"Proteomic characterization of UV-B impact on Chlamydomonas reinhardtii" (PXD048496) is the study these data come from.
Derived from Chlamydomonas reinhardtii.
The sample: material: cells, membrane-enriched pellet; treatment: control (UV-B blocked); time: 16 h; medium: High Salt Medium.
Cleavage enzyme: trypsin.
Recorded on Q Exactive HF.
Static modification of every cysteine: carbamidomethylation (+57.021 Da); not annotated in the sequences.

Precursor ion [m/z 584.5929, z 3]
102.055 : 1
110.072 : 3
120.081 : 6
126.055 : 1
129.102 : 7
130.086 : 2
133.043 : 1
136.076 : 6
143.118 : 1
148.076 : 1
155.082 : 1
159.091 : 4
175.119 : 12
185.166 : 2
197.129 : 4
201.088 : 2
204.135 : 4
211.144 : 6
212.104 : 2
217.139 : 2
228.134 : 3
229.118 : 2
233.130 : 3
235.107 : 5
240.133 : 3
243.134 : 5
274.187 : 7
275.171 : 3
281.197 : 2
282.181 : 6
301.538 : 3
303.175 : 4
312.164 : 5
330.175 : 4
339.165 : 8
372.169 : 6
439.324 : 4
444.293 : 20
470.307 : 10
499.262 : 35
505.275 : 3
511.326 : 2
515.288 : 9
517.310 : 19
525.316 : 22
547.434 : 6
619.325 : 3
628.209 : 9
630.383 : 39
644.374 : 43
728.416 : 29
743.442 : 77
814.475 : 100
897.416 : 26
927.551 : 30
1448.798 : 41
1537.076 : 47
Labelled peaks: 110.072 H immonium, 120.081 F immonium, 133.043 C(cam) immonium, 159.091 W immonium, 175.119 y1, 235.107 b2, 274.187 y2, 372.169 b3, 444.293 y4
Assignment: SFHVDM[+15.9949]DNCWGIVR
How sure: fairly confident
Error: +0.7 ppm
Matched intensity: 9%
Bond coverage: 5 of 13
Organism: Chlamydomonas reinhardtii
Neutral mass: 1750.757 Da
Order not fixed by the main ion series: S1-F2, V4-W10, G11-I12